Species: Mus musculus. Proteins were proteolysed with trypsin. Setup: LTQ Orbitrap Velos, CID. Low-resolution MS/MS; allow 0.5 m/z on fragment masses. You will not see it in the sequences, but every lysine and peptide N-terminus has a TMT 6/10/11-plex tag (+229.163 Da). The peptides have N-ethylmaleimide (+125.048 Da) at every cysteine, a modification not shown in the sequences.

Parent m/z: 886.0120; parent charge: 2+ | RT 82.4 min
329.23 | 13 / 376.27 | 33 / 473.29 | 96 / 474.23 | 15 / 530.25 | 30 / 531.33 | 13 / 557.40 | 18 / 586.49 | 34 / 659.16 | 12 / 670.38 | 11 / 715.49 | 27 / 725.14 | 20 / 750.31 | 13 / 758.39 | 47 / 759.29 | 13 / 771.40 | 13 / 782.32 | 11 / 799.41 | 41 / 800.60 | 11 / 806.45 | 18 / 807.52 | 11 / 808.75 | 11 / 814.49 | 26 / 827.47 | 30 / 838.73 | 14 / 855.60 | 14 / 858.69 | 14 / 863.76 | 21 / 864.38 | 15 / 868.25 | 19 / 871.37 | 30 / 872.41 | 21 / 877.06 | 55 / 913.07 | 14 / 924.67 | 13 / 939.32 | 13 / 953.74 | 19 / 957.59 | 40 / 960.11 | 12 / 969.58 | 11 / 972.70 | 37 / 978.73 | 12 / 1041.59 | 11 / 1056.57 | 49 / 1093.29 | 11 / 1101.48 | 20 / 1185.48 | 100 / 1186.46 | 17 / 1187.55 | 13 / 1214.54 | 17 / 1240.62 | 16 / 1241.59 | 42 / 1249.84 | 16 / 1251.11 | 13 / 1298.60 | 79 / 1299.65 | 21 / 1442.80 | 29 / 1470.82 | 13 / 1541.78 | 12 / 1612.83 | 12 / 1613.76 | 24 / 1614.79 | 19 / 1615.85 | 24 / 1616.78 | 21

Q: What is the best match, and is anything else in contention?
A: VCLESAVELPK
Estimated probability: 0.99

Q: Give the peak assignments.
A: 1185.48 b8; 473.29 y2; 1298.60 b9; 877.06 prec-H2O^2; 1056.57 b7; 799.41 b4; 957.59 b6; 972.70 y7; 586.49 y3; 376.27 y1; 1442.80 y10; 715.49 y4; 814.49 y5; 1299.65 b9 13C; 557.40 b2; 1186.46 b8 13C; 474.23 y2 13C; 329.23 b1; 771.40 a4; 670.38 b3; 800.60 b4 13C